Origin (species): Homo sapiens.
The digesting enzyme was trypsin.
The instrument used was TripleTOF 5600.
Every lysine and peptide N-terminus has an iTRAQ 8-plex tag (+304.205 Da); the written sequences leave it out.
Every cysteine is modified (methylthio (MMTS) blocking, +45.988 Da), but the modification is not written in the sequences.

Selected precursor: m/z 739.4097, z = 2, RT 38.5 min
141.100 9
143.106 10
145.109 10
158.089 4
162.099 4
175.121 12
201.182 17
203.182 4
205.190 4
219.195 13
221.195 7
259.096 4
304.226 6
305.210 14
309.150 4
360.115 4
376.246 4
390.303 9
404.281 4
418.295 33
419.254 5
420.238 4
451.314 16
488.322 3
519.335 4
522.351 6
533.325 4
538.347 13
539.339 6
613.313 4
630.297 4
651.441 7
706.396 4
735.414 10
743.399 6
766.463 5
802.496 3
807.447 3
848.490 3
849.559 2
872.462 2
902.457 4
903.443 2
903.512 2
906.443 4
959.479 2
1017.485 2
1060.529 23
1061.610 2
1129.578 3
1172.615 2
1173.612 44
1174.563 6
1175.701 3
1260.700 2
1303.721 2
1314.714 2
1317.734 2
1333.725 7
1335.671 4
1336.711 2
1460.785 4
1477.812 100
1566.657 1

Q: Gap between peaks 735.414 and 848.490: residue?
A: The spacing of 113.076 matches leucine or isoleucine (L/I), whose residue mass is 113.084.

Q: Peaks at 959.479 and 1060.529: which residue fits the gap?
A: The step is 101.050; threonine (T) has residue mass 101.048 and matches it.

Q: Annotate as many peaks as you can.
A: {"y1+ +R": 175.12, "y6+": 743.40, "y7+ +E": 872.46, "y8+ +S": 959.48, "y9+ +T": 1060.53, "b1+ +I": 418.30, "b2+ +T": 519.34, "b4+ +SE": 735.41, "b5+ +I": 848.49, "b9+": 1303.72, "a1+": 390.30, "precursor+": 1477.81, "tag ion": 305.21}

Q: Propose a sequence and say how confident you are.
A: {"ITSEIPQTER": 0.99}

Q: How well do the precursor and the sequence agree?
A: Taking 739.4118 as the calculated m/z, the error equals -2.9 ppm.

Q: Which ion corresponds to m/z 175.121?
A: The annotation at m/z 175.121 is y1+, which stands for the last residue (R), charge 1+.